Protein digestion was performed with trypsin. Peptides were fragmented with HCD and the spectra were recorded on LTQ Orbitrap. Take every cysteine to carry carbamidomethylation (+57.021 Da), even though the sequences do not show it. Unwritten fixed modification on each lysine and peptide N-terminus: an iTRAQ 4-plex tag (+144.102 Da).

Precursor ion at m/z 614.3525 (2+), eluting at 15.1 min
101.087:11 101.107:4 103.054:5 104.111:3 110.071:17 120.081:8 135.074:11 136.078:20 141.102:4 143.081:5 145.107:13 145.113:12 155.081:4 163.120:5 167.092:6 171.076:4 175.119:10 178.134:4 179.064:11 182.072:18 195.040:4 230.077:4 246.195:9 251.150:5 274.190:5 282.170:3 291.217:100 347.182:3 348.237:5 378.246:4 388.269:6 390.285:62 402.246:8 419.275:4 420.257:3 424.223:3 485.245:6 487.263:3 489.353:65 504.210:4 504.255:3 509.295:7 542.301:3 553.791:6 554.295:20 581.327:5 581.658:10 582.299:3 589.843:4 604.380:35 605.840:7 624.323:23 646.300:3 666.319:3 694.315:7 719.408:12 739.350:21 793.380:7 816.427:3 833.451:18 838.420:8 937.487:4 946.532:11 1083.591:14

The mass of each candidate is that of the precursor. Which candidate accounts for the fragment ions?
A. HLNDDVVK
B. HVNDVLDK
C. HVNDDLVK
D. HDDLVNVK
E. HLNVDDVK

A - HLNDDVVK. b and y ions matched: 13 for A, 4 for B, 6 for C, 6 for D and 9 for E.

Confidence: 0.99
Assigned peaks: {"imm(H)": 110.071, "internal-ND": 230.077, "y1-NH3+": 274.190, "b1+": 282.170, "y1+": 291.217, "y2+": 390.285, "y3+": 489.353, "b3+": 509.295, "y4+": 604.380, "p-NH3++": 605.840, "b4+": 624.323, "y5+": 719.408, "b5+": 739.350, "y6-NH3+": 816.427, "y6+": 833.451, "b6+": 838.420, "b7+": 937.487, "y7+": 946.532}